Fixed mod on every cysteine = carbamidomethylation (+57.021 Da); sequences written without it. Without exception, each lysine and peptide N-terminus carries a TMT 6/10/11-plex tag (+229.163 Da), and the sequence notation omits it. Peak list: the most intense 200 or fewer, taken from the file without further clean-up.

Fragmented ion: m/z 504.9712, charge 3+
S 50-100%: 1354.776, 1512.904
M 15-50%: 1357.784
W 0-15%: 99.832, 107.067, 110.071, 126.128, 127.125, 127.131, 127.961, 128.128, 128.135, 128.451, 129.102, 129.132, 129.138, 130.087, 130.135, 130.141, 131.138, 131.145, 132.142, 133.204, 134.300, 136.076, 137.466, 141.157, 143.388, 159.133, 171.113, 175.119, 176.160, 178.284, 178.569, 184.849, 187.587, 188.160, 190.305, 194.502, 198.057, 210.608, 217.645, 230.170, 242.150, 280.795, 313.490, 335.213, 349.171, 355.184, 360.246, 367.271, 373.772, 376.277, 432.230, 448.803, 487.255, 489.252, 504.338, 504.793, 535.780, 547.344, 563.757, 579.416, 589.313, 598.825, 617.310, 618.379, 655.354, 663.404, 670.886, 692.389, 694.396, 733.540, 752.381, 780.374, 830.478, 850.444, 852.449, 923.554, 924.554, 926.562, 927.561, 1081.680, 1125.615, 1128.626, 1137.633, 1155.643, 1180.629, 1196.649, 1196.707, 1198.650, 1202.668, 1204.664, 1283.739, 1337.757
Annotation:
reporter ion: 126.128
reporter ion: 127.125
reporter ion: 127.131
reporter ion: 128.128
reporter ion: 128.135
reporter ion: 129.132
reporter ion: 129.138
reporter ion: 130.135
reporter ion: 130.141
reporter ion: 131.138
reporter ion: 131.145
reporter ion isotope: 132.142
immonium Y: 136.076
whole tag: 230.170
y2++: 367.271
y1+: 376.277
b2+: 432.230
y3++: 448.803
b3+: 489.252
a4+: 589.313
b4+: 617.310
y2+: 733.540
a5+: 752.381
b5+: 780.374
y5+: 1081.680
b6+: 1137.633
y6+: 1196.707
prec+: 1512.904
Top candidate: SDGQYKK
Confidence: fairly high, 90%
PTMs: only the fixed ones
Elemental formula: C59[13C]12H116N13[15N]3O19
Error: +0.1 ppm
Bond coverage: 6 of 6
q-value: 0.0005
Protein match: GDP-L-fucose synthase (Gfus, P23591)
Location: 276-282
Taxon: Mus musculus

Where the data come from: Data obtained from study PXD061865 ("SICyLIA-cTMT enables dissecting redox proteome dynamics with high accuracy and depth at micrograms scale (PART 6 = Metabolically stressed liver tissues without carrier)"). The sample originates from Mus musculus. This study develops SICyLIA-TMT, which labels reduced and reversibly oxidized cysteines with light and heavy iodoacetamide and multiplexes samples with TMT, to quantify cysteine oxidation and protein levels together. This part measures liver tissue from leptin-deficient obese ob/ob mice and lean wild-type mice without a carrier channel, with all samples mixed in one TMT set. Sample details: strain: C57BL/6J background; material: liver; tmt channels: wild type and ob/ob mouse livers. Proteolysis was carried out with trypsin. Measured on Orbitrap Fusion Lumos. Fragment m/z values are singly charged equivalents where a charge could be assigned, and as recorded otherwise.